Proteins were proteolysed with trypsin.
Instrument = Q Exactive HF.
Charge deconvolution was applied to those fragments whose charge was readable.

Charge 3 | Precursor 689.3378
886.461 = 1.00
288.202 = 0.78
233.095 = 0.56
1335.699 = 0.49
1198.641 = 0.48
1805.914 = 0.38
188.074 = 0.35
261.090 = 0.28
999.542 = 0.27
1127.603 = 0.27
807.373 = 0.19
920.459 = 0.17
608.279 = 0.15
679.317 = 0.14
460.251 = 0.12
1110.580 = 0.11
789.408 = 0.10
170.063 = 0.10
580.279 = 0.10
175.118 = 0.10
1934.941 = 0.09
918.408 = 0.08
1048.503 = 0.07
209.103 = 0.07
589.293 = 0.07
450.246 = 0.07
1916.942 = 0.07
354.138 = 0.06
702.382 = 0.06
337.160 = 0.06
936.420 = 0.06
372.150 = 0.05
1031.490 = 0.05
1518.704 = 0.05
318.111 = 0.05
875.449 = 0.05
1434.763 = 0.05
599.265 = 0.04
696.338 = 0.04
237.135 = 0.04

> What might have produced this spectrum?
MEGGGAEVHAQLPSLEGDLR
Probability correct: 99%

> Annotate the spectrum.
175.12 = y1+, 209.10 = internal HA, 233.10 = a2+, 237.14 = internal VH, 261.09 = b2+, 288.20 = y2+, 318.11 = b3+, 337.16 = internal HAQ, 450.25 = internal HAQL, 460.25 = y4+, 589.29 = y5+, 599.27 = internal PSLEGD, 702.38 = y6+, 789.41 = y7+, 886.46 = y8+, 999.54 = y9+, 1110.58 = y10-NH3+, 1127.60 = y10+, 1198.64 = y11+, 1335.70 = y12+, 1434.76 = y13+, 1805.91 = y18+, 1916.94 = y19-H2O+, 1934.94 = y19+

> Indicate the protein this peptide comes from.
Neuroblast differentiation-associated protein AHNAK (AHNAK, Q09666), residues 5248 to 5267.